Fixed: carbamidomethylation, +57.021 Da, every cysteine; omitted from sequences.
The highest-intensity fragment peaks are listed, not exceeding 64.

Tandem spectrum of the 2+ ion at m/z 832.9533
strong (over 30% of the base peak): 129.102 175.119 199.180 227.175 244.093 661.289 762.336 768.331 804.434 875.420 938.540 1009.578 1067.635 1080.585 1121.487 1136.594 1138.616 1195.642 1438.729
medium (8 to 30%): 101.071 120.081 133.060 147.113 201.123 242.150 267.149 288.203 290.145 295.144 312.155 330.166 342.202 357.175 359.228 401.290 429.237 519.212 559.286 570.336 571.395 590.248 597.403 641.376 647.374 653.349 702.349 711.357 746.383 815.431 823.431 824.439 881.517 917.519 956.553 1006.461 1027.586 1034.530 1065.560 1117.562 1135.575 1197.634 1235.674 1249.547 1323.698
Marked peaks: 175.119 y1; 570.336 y5; 641.376 y6; 804.434 y7; 917.519 y8; 1080.585 y9; 242.150 b3; 824.439 p-17^2
Best candidate: IAGETLYIYAPLANR [highly likely, 90%] or LSEVVASTMVGGATLTK at M+1 [less likely, 5%]
More than one sequence is compatible with the scan.
Modifications: none
Elemental formula: C77H121N19O22
Calculated monoisotopic mass: 1663.8934 Da
Matched intensity: 11%
Another precursor seems to contribute: FFATKPAEAATLQDMITAANDDR (3+), giving 290.145 y2; 295.144 b2; 661.289 y6; 762.336 y7; 875.420 y8; 1006.461 y9; 1034.530 b10; 1121.487 y10; 1135.575 b11; 1249.547 y11

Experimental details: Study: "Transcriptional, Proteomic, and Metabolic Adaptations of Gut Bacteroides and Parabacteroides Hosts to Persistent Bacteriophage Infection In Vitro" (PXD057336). Digestion was done with trypsin. Acquired on Orbitrap Exploris 480 with HCD.